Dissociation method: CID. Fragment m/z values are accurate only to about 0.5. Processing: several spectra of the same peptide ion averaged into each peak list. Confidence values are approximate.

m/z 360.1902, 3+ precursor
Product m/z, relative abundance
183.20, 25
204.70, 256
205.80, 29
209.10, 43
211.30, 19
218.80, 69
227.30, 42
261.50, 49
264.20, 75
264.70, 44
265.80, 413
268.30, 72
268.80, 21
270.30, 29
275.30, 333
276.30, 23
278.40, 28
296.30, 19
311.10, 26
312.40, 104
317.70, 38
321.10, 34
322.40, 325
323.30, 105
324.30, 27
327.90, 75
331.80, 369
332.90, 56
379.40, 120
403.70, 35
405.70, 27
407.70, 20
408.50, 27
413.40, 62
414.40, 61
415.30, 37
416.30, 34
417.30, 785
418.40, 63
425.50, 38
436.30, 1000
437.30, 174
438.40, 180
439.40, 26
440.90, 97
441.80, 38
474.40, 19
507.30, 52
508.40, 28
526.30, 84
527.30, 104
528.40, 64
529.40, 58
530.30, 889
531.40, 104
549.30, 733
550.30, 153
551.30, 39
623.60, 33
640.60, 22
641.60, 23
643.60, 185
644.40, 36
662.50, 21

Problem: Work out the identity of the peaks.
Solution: 265.80 (b5^2+), 275.30 (y4^2+), 322.40 (b6^2+ or y2), 331.80 (y5^2+), 379.40 (b7^2+), 417.30 (b4), 418.40 (b4 isotope), 436.30 (y3), 437.30 (y3 isotope), 530.30 (b5), 531.40 (b5 isotope), 549.30 (y4), 550.30 (y4 isotope), 643.60 (b6), 644.40 (b6 isotope), 662.50 (y5)

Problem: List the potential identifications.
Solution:
#1 TLSDLINM(+15.99)R (confidence 0.95)

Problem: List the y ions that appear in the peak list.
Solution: y3, y4 and y5.